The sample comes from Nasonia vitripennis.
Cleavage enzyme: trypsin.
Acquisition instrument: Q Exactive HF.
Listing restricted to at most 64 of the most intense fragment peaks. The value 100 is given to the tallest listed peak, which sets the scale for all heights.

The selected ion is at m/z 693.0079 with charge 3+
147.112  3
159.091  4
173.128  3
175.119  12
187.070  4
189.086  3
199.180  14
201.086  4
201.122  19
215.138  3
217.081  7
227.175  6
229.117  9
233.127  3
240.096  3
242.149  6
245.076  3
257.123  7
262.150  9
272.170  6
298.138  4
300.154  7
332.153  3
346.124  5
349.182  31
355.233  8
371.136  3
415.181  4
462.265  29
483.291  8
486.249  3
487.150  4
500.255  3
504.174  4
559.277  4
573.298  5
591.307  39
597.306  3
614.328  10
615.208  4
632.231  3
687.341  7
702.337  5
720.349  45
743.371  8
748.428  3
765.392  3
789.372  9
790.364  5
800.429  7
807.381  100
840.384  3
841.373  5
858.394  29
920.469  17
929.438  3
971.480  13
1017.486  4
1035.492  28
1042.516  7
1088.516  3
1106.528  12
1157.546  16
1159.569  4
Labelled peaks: 175.119: y(1) +R; 262.150: y(2) +S; 349.182: y(3) +S; 462.265: y(4) +L; 591.307: y(5) +E; 720.349: y(6) +E; 807.381: y(7) +S; 920.469: y(8) +L; 1035.492: y(9) +D; 1106.528: y(10) +A; 227.175: b(2) +LL; 355.233: b(3) +Q; 483.291: b(4) +Q; 614.328: b(5) +M; 743.371: b(6) +E; 858.394: b(7) +D; 971.480: b(8) +L; 1042.516: b(9) +A; 1157.546: b(10) +D; 332.153: y(3)-NH3; 573.298: y(5)-H2O; 702.337: y(6)-H2O; 789.372: y(7)-H2O; 1017.486: y(9)-H2O; 1088.516: y(10)-H2O; 597.306: b(5)-NH3; 840.384: b(7)-H2O; 841.373: b(7)-NH3; 199.180: a(2); 173.128: LS-CO internal; 187.070: AD internal; 189.086: SE-CO internal; 201.122: LS internal; 217.081: SE internal; 229.117: DL internal; 242.149: LQ internal; 245.076: ED internal; 257.123: QQ internal; 300.154: DLA internal; 346.124: SEE internal; 415.181: DLAD internal; 504.174: QMED internal
Matches:
1. LLQQMEDLADLSEELSSR, probability 99%
Chemical formula: C86H145N23O34S
Theoretical neutral mass: 2076.0045 Da
Error: -1.3 ppm
Bonds covered: 16 of 17
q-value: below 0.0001
Protein match: Microtubule-actin cross-linking factor 1 (A0A7M7Q4I4)
Location: 6163-6180
Residues the ladder does not order: none